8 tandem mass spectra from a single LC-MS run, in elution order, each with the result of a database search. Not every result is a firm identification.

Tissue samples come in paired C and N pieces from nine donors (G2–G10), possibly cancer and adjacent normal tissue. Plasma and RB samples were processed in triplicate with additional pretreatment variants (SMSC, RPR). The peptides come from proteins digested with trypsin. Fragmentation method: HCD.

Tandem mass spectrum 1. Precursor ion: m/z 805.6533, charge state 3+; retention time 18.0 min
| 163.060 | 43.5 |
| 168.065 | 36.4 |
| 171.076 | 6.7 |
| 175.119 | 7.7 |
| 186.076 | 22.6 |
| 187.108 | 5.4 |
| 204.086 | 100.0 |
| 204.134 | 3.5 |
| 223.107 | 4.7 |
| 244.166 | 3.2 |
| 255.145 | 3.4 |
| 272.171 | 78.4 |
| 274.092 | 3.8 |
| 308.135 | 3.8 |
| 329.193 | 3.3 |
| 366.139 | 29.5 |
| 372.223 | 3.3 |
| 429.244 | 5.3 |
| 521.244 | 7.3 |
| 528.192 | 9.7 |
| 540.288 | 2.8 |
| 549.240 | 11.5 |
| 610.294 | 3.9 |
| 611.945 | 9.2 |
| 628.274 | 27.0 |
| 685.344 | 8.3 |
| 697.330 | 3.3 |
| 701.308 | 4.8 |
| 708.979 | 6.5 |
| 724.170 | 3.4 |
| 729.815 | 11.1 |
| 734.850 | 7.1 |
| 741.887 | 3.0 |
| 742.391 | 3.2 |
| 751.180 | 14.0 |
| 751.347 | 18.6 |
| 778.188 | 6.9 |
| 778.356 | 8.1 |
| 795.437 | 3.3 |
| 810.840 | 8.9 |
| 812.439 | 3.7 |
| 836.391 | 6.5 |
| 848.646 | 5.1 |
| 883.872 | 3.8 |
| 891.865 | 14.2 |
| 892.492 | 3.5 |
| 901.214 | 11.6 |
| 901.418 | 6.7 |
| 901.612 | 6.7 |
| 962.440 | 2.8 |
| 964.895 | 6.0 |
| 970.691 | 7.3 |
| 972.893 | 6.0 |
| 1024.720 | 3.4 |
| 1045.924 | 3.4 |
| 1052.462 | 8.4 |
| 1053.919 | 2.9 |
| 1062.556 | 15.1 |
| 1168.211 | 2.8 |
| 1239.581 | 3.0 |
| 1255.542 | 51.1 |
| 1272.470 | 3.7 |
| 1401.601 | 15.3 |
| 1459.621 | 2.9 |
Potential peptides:
1. SYNDSVDPR carrying about 1362 Da of N-glycan of unsettled composition [0.90]
Interpreted peaks:
| m/z | ion |
|---|---|
| 168.065 | ox HexNAc-2H2O |
| 175.119 | y(1) |
| 186.076 | ox HexNAc-H2O |
| 187.108 | int(SV) |
| 204.086 | ox HexNAc |
| 223.107 | a(2) |
| 255.145 | y(2)-NH3 |
| 272.171 | y(2) |
| 366.139 | ox HexHexNAc |
| 528.192 | ox Hex2HexNAc |
| 628.274 | Y1 2+ |
| 701.308 | Y1+Fuc 2+ |
| 729.815 | Y2 2+ |
| 810.840 | Y3 2+ |
| 891.865 | Y4 2+ |
| 972.893 | Y5 2+ |
| 1052.462 | Y0 |
| 1255.542 | Y1 |
| 1401.601 | Y1+Fuc |

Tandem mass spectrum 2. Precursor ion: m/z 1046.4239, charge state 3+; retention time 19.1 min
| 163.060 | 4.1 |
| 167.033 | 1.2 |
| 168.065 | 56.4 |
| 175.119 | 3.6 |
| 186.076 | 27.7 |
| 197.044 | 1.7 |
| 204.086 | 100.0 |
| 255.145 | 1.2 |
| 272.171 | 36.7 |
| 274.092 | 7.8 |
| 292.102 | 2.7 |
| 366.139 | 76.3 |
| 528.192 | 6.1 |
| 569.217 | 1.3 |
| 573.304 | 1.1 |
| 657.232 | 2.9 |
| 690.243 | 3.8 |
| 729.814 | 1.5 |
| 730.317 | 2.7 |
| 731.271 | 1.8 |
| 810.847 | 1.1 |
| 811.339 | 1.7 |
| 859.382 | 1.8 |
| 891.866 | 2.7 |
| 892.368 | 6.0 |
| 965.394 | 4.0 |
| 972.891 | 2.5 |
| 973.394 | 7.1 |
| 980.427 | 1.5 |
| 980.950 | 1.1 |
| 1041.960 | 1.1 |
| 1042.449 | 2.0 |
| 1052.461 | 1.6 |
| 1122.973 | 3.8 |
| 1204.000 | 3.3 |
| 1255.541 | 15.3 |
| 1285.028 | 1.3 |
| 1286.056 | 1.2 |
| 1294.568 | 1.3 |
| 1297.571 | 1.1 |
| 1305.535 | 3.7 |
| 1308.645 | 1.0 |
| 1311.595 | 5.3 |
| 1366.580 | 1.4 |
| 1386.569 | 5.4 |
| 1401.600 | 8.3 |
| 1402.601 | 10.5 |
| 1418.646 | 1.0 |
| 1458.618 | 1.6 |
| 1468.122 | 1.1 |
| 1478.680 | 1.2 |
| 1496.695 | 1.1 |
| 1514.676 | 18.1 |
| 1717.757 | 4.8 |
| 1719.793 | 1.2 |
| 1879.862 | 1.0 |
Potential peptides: unassigned

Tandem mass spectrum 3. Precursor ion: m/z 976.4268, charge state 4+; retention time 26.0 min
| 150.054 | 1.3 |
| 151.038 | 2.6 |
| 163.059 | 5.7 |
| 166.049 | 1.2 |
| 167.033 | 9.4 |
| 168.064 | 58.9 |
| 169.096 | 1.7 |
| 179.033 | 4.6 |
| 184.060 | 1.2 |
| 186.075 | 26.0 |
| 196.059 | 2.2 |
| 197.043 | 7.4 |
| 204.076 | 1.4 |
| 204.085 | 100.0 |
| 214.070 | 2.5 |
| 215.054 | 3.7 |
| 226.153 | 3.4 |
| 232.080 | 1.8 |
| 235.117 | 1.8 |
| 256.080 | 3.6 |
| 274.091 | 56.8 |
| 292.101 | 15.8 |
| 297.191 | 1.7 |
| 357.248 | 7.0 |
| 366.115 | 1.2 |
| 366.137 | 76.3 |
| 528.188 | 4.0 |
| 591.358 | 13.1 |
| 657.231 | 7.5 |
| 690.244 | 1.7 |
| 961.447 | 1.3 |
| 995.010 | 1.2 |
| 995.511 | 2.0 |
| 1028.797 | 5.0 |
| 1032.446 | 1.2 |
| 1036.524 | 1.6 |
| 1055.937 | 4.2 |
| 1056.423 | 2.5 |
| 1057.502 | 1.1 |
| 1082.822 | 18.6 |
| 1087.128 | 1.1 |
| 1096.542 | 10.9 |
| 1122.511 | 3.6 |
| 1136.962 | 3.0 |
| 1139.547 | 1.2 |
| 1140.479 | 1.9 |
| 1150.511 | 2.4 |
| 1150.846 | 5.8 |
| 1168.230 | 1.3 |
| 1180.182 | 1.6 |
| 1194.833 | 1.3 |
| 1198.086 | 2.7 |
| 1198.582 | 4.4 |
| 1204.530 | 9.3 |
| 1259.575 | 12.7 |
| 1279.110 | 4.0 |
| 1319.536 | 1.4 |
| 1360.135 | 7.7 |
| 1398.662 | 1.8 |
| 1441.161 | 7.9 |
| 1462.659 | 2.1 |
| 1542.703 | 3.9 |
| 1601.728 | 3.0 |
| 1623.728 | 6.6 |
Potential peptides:
1. APKPVEMVEN[+1913.6770]STDPHPIK [0.90]
PTMs: an N-glycan of composition HexNAc4Hex5NeuAc1 on N10
Matched intensity: 74%
Interpreted peaks:
| m/z | ion |
|---|---|
| 168.064 | ox HexNAc-2H2O |
| 169.096 | b(2) |
| 186.075 | ox HexNAc-H2O |
| 204.085 | ox HexNAc |
| 226.153 | int(PK) |
| 235.117 | int(PH) |
| 274.091 | ox NeuAc-H2O |
| 292.101 | ox NeuAc |
| 297.191 | b(3) |
| 357.248 | y(3) |
| 366.137 | ox HexHexNAc |
| 528.188 | ox Hex2HexNAc |
| 591.358 | y(5) |
| 657.231 | ox HexHexNAcNeuAc |
| 995.010 | Y0 2+ |
| 995.511 | Y0 2+ isotope |
| 1096.542 | Y1 2+ |
| 1198.086 | Y2 2+ |
| 1198.582 | Y2 2+ isotope |
| 1279.110 | Y3 2+ |
| 1360.135 | Y4 2+ |
| 1398.662 | b(13) |
| 1441.161 | Y5 2+ |

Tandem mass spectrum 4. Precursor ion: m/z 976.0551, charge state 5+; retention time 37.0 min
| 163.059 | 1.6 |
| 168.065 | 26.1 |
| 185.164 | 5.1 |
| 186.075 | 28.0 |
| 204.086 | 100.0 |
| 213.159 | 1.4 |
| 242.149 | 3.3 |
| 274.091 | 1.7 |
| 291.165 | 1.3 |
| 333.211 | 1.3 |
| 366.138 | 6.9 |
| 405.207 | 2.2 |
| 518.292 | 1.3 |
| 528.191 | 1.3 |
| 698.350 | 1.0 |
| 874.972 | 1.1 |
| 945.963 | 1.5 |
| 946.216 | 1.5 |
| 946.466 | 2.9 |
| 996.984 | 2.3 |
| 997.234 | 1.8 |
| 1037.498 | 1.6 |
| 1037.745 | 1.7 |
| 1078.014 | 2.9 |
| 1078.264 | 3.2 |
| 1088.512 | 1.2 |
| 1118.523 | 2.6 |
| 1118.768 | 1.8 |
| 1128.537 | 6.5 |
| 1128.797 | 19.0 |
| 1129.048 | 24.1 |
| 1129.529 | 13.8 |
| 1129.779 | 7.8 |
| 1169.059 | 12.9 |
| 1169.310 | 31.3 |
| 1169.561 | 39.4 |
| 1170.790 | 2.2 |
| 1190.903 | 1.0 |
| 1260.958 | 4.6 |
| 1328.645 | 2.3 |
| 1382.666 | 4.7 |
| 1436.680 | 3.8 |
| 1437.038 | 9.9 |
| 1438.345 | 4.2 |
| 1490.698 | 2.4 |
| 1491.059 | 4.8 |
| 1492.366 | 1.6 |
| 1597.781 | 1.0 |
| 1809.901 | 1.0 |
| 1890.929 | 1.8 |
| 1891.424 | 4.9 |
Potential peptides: unassigned

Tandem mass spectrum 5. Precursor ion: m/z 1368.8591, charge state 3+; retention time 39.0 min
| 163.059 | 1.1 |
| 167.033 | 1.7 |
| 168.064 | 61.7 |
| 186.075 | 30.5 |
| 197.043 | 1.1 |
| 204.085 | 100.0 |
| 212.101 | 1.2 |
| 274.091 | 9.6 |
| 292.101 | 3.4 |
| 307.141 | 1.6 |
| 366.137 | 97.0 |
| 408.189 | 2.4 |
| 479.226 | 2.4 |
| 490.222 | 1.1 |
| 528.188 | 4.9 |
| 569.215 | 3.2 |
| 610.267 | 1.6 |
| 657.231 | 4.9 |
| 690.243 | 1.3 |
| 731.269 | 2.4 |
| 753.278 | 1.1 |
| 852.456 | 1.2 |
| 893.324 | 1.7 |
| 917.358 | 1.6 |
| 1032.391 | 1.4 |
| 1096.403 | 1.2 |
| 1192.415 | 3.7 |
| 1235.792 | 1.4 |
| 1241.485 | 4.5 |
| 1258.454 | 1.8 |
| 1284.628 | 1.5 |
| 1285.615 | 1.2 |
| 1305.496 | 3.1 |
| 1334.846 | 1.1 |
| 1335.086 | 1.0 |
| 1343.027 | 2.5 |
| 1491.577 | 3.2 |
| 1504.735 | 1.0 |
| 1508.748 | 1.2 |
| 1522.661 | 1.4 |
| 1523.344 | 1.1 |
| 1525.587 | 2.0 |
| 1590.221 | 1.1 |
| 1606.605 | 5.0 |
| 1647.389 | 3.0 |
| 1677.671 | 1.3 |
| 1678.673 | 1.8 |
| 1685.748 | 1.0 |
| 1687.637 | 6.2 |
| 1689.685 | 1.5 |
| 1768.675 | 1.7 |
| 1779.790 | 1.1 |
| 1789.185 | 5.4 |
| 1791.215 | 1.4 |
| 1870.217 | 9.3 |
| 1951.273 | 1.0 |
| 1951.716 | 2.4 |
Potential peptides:
1. QENETWWLC[+57.0215]DC[+57.0215]FMATC[+57.0215]K carrying about 1826 Da of N-glycan of unsettled composition [0.90]
Interpreted peaks:
| m/z | ion |
|---|---|
| 168.064 | ox HexNAc-2H2O |
| 186.075 | ox HexNAc-H2O |
| 204.085 | ox HexNAc |
| 307.141 | y(2) |
| 366.137 | ox HexHexNAc |
| 408.189 | y(3) |
| 479.226 | y(4) |
| 528.188 | ox Hex2HexNAc |
| 610.267 | y(5) |
| 917.358 | y(7) |
| 1032.391 | y(8) |
| 1192.415 | y(9) |
| 1241.485 | Y1 2+ |
| 1305.496 | y(10) |
| 1343.027 | Y2 2+ |
| 1491.577 | y(11) |
| 1677.671 | y(12) |
| 1678.673 | y(12) isotope |

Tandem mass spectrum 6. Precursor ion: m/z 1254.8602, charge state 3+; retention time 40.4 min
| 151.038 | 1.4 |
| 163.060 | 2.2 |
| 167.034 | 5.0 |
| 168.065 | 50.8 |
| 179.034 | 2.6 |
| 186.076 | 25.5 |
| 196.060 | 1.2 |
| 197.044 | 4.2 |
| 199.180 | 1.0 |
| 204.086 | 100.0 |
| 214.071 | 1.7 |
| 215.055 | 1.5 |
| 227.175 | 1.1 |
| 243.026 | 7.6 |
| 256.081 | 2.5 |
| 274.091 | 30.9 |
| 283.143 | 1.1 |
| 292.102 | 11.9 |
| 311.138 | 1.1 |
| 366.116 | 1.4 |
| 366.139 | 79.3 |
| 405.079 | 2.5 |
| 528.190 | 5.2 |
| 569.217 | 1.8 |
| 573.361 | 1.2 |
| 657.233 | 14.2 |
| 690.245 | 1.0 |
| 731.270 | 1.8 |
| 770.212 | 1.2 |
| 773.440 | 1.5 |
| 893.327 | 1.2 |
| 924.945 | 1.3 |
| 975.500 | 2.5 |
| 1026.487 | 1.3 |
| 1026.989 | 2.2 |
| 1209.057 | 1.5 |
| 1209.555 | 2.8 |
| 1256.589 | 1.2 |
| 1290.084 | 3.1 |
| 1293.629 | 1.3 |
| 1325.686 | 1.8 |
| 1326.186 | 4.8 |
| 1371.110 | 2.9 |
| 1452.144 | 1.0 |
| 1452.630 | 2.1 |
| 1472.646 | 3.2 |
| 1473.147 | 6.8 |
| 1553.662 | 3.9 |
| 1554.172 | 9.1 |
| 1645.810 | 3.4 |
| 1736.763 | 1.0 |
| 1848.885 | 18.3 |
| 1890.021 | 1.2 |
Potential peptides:
1. YFFN[+2116.7564]VSDEAALLEK [0.90]
PTMs: an N-glycan of composition HexNAc5Hex5NeuAc1 on N4
Matched intensity: 80%
Interpreted peaks:
| m/z | ion |
|---|---|
| 168.065 | ox HexNAc-2H2O |
| 186.076 | ox HexNAc-H2O |
| 199.180 | int(LL-CO) |
| 204.086 | ox HexNAc |
| 227.175 | int(LL) |
| 274.091 | ox NeuAc-H2O |
| 283.143 | a(2) |
| 292.102 | ox NeuAc |
| 311.138 | b(2) |
| 366.139 | ox HexHexNAc |
| 528.190 | ox Hex2HexNAc |
| 573.361 | y(5) |
| 657.233 | ox HexHexNAcNeuAc |
| 773.440 | y(7) |
| 924.945 | Y1 2+ |
| 975.500 | y(9) |
| 1026.487 | Y2 2+ |
| 1026.989 | Y2 2+ isotope |
| 1645.810 | Y0 |
| 1848.885 | Y1 |

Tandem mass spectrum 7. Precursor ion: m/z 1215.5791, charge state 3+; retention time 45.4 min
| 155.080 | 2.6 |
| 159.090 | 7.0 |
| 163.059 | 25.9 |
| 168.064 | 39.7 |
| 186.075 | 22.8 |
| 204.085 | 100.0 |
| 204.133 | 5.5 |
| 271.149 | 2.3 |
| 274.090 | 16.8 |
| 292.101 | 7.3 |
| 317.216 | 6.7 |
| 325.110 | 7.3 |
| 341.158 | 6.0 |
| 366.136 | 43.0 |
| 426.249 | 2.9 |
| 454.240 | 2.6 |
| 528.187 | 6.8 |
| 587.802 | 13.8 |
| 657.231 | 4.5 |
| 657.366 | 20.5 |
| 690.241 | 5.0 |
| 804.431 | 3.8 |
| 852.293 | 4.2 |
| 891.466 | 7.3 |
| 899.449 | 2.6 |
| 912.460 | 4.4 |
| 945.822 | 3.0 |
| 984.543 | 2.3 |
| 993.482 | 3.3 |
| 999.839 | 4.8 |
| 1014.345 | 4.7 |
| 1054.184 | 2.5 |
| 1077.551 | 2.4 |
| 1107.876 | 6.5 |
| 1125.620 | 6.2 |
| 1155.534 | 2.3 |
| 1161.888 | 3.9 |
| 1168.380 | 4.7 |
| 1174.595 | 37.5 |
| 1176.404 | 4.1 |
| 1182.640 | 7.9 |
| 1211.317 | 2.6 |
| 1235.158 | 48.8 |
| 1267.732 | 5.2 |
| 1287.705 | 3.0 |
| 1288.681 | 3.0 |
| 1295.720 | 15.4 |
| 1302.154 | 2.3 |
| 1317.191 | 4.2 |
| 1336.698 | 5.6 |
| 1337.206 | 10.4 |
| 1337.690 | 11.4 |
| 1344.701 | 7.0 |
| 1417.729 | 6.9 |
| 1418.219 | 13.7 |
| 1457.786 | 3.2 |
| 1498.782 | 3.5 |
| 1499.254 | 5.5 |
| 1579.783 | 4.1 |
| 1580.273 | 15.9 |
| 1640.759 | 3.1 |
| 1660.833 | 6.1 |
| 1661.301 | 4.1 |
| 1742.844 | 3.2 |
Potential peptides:
1. RNPNITLIGLPWSFPGWLGK with an N-glycan of about 1378 Da, composition not settled [0.90]
Interpreted peaks:
| m/z | ion |
|---|---|
| 155.080 | int(PG) |
| 159.090 | imm. W |
| 168.064 | ox HexNAc-2H2O |
| 186.075 | ox HexNAc-H2O |
| 204.085 | ox HexNAc |
| 204.133 | y(2) |
| 271.149 | b(2) |
| 317.216 | y(3) |
| 341.158 | int(PGW) |
| 366.136 | ox HexHexNAc |
| 454.240 | int(GLPW) |
| 528.187 | ox Hex2HexNAc |
| 587.802 | y(10) 2+ |
| 657.366 | y(6) |
| 804.431 | y(7) |
| 891.466 | y(8) |
| 1077.551 | y(9) |
| 1174.595 | y(10) |
| 1235.158 | Y1 2+ |
| 1336.698 | Y2 2+ |
| 1337.206 | Y2 2+ isotope |
| 1344.701 | y(12) |
| 1417.729 | Y3 2+ |
| 1418.219 | Y3 2+ isotope |
| 1457.786 | y(13) |
| 1579.783 | Y5 2+ |

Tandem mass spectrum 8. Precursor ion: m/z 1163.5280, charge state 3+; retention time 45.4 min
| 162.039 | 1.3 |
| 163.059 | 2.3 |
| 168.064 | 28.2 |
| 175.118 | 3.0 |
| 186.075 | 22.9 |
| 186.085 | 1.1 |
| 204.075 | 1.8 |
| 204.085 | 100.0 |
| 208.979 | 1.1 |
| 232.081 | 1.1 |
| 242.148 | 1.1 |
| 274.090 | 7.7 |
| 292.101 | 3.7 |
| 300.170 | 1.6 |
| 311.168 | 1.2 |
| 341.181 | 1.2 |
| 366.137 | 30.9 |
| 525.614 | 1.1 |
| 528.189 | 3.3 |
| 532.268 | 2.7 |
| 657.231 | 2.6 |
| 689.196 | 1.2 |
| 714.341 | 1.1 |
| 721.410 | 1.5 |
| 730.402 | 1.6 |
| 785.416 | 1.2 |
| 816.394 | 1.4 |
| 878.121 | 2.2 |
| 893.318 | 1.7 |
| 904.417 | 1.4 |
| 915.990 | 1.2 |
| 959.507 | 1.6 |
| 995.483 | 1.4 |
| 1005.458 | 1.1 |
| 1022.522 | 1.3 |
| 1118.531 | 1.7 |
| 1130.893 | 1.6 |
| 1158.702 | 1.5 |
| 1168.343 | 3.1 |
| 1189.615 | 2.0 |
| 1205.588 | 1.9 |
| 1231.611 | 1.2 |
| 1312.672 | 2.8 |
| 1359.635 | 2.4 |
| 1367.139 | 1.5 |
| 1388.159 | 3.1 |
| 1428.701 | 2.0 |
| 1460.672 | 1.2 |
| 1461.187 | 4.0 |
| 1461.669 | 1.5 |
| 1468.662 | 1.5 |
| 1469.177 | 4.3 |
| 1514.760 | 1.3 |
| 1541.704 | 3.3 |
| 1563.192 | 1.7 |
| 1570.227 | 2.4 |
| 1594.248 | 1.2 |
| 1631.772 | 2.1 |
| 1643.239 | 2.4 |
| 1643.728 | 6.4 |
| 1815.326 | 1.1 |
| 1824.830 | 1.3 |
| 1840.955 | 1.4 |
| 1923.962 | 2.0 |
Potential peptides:
1. LWLPVNLTWADLEDR plus an N-glycan near 1648 Da; its composition is open [0.90]
Interpreted peaks:
| m/z | ion |
|---|---|
| 168.064 | ox HexNAc-2H2O |
| 175.118 | y(1) |
| 186.075 | ox HexNAc-H2O |
| 204.085 | ox HexNAc |
| 300.170 | b(2) |
| 311.168 | int(PVN) |
| 366.137 | ox HexHexNAc |
| 528.189 | ox Hex2HexNAc |
| 532.268 | y(4) |
| 904.417 | y(7) |
| 1005.458 | y(8) |
| 1022.522 | Y1 2+ |
| 1118.531 | y(9) |
| 1367.139 | Y5 2+ |
| 1428.701 | y(12) |
| 1840.955 | Y0 |